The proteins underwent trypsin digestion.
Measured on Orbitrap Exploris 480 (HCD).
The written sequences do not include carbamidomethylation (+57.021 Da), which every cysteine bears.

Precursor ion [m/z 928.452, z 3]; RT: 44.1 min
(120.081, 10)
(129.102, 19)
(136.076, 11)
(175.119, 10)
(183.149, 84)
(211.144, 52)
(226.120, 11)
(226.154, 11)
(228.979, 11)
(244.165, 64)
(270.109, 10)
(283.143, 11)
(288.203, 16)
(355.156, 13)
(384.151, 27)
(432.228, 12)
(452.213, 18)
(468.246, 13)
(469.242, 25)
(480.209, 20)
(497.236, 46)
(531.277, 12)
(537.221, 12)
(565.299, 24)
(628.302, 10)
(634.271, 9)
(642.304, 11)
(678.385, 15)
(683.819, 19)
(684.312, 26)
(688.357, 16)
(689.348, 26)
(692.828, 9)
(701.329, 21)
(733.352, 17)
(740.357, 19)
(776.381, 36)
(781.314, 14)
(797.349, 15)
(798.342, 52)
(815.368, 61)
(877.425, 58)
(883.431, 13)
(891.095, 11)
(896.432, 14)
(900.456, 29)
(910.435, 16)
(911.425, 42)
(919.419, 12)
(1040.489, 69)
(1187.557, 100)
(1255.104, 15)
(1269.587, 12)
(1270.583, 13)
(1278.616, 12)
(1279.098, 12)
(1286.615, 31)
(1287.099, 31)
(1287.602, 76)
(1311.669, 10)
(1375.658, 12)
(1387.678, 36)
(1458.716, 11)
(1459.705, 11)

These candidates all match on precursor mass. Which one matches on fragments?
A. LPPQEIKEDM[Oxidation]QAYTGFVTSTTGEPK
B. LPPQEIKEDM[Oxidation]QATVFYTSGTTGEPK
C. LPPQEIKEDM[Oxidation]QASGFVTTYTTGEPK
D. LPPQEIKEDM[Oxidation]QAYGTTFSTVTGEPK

B = LPPQEIKEDM[Oxidation]QATVFYTSGTTGEPK. Matched fragment ions of the b and y series: 9 for A, 15 for B, 10 for C and 9 for D.

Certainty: 0.99
Peak annotations: y2 244.17, y5 531.28, y7 689.35, y8 776.38, y9 877.43, y10 1040.49, y11 1187.56, y12 1286.62, y13 1387.68, y14 1458.72, y23(2+) 1287.10, b2 211.14, b5 565.30, b6 678.39, b23(2+) 1270.58, y1-H2O 129.10, y2-H2O 226.15, y12-NH3 1269.59, y23-CH4SO(2+) 1255.10, y23-NH3(2+) 1278.62, b13-H2O(2+) 740.36, a2 183.15, internal-PQ 226.12, internal-PPQE 452.21, internal-PQEI 468.25, Imm-F 120.08, Imm-Y 136.08, y23(2+) 13C 1287.60